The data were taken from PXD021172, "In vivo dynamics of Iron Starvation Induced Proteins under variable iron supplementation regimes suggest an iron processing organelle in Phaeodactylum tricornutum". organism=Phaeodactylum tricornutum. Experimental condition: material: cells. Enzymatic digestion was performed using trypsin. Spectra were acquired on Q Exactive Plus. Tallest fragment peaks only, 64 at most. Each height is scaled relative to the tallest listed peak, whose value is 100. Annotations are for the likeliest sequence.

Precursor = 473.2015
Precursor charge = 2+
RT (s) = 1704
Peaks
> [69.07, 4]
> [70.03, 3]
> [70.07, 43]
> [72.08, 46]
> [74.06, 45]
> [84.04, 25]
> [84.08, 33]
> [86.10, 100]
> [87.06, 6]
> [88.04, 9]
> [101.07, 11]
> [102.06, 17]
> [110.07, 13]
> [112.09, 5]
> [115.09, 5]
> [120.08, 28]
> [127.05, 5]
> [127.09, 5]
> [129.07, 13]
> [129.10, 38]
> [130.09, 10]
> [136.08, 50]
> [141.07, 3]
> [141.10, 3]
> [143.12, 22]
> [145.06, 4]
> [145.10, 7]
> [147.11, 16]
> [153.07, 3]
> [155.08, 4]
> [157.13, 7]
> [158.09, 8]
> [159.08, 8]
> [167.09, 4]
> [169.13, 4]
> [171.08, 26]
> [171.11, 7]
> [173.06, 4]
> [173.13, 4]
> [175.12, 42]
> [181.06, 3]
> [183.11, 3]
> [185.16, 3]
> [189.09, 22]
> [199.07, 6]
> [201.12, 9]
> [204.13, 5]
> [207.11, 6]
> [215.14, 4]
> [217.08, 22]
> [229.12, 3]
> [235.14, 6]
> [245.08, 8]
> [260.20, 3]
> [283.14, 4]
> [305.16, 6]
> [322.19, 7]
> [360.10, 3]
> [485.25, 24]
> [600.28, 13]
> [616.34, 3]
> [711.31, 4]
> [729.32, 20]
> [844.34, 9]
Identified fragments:
y1 +R: 175.12
y2 +F: 322.19
y3 +Y: 485.25
y4 +D: 600.28
y5 +E: 729.32
y6 +D: 844.34
b2 +TD: 217.08
y1-NH3: 158.09
y2-NH3: 305.16
y5-H2O: 711.31
b2-H2O: 199.07
a1: 74.06
a2: 189.09
internal DED: 360.10
Imm-E-H2O: 84.04
Imm-D: 88.04
Imm-E: 102.06
Imm-R-NH3: 112.09
Imm-F: 120.08
Imm-Y: 136.08
Likeliest peptide: TDEDYFR (confident, 99%)
Modified residues: none
Formula: C41H56N10O16
Explained intensity: 41%
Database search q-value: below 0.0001
Protein match: E1 ubiquitin-activating enzyme (hUba1, B7G3Z1)
Residues: 770-776
Stretches of unproven order: none